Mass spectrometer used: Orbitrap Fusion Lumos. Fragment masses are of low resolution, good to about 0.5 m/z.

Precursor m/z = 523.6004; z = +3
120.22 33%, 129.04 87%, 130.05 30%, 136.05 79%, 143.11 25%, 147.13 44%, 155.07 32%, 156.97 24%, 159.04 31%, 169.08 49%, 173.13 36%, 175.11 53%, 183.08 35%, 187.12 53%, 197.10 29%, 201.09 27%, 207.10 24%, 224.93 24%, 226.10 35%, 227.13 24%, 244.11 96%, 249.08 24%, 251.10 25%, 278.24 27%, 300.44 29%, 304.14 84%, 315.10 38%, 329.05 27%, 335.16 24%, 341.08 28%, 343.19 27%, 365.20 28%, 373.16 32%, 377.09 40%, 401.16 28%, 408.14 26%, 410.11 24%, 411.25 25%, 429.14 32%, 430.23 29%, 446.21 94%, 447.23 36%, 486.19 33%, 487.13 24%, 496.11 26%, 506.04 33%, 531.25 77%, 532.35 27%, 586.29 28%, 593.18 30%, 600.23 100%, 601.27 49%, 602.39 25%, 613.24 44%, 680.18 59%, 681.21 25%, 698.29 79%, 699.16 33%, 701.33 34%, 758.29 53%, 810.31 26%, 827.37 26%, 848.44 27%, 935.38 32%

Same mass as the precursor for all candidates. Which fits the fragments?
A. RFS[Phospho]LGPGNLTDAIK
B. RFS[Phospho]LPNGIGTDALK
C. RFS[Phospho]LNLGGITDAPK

Choice C, RFS[Phospho]LNLGGITDAPK. b and y ions matched in the spectrum: 3 for A, 5 for B and 9 for C.

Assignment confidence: 99%
Peak assignments:
* 147.13 = y1+
* 244.11 = y2+
* 315.10 = y3+
* 430.23 = y4+
* 531.25 = y5+
* 701.33 = y7+
* 758.29 = y8+
* 304.14 = b2+
* 698.29 = b5+
* 226.10 = y2-H2O+
* 373.16 = b3-H3PO4+
* 187.12 = b3-H3PO4++
* 827.37 = b8-H3PO4+
* 129.04 = a1+ or y1-H2O+
* 120.22 = F immonium
* 532.35 = y5+ iso1
* 699.16 = b5+ iso1